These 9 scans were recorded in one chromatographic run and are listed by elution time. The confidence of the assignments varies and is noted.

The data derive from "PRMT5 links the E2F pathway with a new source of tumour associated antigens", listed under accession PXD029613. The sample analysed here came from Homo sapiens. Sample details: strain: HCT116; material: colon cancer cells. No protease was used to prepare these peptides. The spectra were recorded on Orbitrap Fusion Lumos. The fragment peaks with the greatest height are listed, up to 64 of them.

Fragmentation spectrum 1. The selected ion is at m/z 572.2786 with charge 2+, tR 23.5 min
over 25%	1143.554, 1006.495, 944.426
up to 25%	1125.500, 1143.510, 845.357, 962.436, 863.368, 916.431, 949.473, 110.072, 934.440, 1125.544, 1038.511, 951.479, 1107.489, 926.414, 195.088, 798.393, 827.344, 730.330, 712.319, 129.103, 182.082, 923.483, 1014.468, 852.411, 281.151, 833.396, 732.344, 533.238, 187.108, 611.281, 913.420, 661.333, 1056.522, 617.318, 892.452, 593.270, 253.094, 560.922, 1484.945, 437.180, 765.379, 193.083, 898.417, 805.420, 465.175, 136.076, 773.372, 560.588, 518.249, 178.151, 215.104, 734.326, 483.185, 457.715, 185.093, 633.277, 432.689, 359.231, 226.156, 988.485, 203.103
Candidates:
#1 HGGSGGRGVSVSS, probability 99%
Calculated mass: 1142.5428 Da | Error: -0.2 ppm | Observed mass: 1142.543 Da
Assigned peaks: 110.072 -> imm(H), 193.083 -> y2, 195.088 -> b2, 765.379 -> b9, 805.420 -> y9, 852.411 -> b10, 892.452 -> y10, 923.483 -> a11, 949.473 -> y11, 951.479 -> b11, 988.485 -> y12-H2O, 1006.495 -> y12, 1038.511 -> b12, 1143.554 -> precursor
Probably mixed in: ETDHKHDVY [z=2] - 182.082 -> y1, 281.151 -> y2, 483.185 -> b4, 533.238 -> y4, 611.281 -> b5, 661.333 -> y5, 798.393 -> y6, 863.368 -> b7, 913.420 -> y7, 962.436 -> b8, 1014.468 -> y8

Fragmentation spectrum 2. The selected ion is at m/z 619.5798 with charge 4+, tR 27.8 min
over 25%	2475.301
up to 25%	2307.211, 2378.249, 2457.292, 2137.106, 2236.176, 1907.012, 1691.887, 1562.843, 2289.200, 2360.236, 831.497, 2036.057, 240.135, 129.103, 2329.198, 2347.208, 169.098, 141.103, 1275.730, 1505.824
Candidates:
#1 PAAVTESKEGTEASASKGLEKKEK, probability 99%
Calculated mass: 2474.2864 Da | Error: +1.5 ppm | Observed mass: 2474.290 Da
Assigned peaks: 129.103 -> y1-H2O, 141.103 -> a2, 169.098 -> b2, 240.135 -> b3, 831.497 -> y7, 1275.730 -> y12, 1505.824 -> y14, 1562.843 -> y15, 1691.887 -> y16, 1907.012 -> y18, 2036.057 -> y19, 2137.106 -> y20, 2236.176 -> y21, 2289.200 -> y22-H2O, 2307.211 -> y22, 2329.198 -> b23, 2360.236 -> y23-H2O, 2378.249 -> y23, 2475.301 -> precursor

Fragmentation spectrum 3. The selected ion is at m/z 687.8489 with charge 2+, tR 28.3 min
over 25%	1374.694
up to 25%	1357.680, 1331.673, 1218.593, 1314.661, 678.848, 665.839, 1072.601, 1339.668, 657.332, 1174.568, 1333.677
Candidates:
#1 [Acetyl]-METPSQRRATR, probability 60%
Observed mass: 1373.683 Da
Assigned peaks: 678.848 -> precursor-H2O++, 1072.601 -> y9, 1374.694 -> precursor

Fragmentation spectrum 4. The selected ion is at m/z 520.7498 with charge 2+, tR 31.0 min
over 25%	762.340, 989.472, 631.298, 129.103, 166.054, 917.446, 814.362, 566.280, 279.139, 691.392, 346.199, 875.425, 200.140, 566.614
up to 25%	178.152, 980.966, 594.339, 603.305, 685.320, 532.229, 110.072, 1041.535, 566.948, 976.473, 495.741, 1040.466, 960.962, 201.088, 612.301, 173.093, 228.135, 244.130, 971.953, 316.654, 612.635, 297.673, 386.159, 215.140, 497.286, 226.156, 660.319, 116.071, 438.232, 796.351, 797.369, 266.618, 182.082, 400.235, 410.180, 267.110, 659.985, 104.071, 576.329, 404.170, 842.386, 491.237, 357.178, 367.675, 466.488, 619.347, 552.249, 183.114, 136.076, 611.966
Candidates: none found
Observed mass: 1039.485 Da

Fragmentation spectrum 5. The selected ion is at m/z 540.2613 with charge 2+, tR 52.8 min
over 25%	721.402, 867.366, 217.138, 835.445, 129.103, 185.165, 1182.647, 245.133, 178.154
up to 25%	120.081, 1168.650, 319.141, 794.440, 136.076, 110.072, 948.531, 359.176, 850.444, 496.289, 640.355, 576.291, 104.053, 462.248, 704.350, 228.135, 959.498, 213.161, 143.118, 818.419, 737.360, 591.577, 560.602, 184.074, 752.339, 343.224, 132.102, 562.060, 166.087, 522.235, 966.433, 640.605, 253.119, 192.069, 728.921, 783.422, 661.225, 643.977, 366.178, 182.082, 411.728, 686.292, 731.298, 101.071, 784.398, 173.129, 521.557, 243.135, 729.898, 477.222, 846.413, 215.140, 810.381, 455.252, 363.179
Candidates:
#1 LVDGYNVHY, probability 90%
Calculated mass: 1078.5084 Da | Error: -0.3 ppm | Observed mass: 1078.508 Da
Assigned peaks: 110.072 -> imm(H), 136.076 -> imm(Y), 182.082 -> y1, 185.165 -> a2, 213.161 -> b2, 319.141 -> y2, 752.339 -> y6, 867.366 -> y7, 966.433 -> y8

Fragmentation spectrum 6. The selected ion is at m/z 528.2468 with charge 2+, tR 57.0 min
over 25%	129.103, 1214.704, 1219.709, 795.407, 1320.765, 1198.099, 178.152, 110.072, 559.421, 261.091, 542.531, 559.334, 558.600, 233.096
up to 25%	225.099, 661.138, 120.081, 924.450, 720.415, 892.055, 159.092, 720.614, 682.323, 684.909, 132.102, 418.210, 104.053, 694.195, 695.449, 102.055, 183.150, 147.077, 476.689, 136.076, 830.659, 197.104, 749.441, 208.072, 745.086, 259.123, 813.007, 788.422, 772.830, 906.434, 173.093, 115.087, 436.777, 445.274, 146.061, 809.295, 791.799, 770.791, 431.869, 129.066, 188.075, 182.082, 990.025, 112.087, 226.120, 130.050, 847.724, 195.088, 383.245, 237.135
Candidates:
#1 MELYTHVY, probability 90%
Calculated mass: 1054.4794 Da | Error: -0.3 ppm | Observed mass: 1054.479 Da
Assigned peaks: 102.055 -> imm(E), 104.053 -> imm(M), 110.072 -> imm(H), 136.076 -> imm(Y), 182.082 -> y1, 233.096 -> a2, 261.091 -> b2, 418.210 -> y3, 682.323 -> y5, 795.407 -> y6, 906.434 -> y7-H2O, 924.450 -> y7

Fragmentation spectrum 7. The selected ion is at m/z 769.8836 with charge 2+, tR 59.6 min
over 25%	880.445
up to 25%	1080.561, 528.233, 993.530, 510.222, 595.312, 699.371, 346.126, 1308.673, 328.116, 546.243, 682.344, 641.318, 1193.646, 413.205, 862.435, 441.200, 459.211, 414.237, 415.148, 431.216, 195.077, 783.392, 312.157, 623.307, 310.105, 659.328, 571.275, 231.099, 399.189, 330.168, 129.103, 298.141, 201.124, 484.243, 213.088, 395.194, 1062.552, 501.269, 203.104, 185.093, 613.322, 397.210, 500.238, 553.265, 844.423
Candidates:
#1 ETDLSIPTSPTSKY, probability 99%
Calculated mass: 1537.7512 Da | Error: +1.0 ppm | Observed mass: 1537.753 Da
Assigned peaks: 185.093 -> int(SP), 201.124 -> int(LS), 203.104 -> a2, 213.088 -> b2-H2O, 231.099 -> b2, 312.157 -> int(TDL-H2O), 328.116 -> b3-H2O, 330.168 -> int(TDL), 346.126 -> b3, 397.210 -> y3, 414.237 -> int(PTSK), 431.216 -> a4, 441.200 -> b4-H2O, 459.211 -> b4, 484.243 -> int(PTSPT), 528.233 -> b5-H2O, 546.243 -> b5, 571.275 -> int(PTSPTS), 595.312 -> y5, 641.318 -> b6-H2O, 659.328 -> b6, 682.344 -> y6, 783.392 -> y7, 862.435 -> y8-H2O, 880.445 -> y8, 993.530 -> y9, 1062.552 -> y10-H2O, 1080.561 -> y10, 1193.646 -> y11, 1308.673 -> y12

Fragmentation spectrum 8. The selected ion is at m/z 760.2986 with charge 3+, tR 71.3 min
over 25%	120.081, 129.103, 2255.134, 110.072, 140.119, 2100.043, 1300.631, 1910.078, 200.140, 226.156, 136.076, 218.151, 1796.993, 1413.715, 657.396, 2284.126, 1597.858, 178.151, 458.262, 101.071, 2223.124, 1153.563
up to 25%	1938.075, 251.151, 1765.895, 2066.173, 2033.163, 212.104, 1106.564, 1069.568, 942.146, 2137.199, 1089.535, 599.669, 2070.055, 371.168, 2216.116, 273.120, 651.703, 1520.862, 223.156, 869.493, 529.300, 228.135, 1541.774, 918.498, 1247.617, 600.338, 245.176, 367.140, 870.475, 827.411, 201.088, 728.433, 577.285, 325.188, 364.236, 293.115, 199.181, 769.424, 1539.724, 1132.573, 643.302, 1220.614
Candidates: no reliable match
Observed mass: 2277.874 Da

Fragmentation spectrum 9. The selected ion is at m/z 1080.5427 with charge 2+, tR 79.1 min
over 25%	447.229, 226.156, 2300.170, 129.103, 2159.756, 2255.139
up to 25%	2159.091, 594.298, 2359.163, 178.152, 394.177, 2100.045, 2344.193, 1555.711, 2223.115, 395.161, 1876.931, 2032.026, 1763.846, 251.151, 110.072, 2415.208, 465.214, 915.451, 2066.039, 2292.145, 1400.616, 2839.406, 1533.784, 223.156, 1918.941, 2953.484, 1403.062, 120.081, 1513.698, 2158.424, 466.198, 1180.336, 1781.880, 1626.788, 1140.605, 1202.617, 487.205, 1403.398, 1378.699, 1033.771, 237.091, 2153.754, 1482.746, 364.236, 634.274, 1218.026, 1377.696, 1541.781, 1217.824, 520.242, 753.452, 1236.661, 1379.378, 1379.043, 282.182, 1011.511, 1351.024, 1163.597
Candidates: unassigned
Observed mass: 2159.071 Da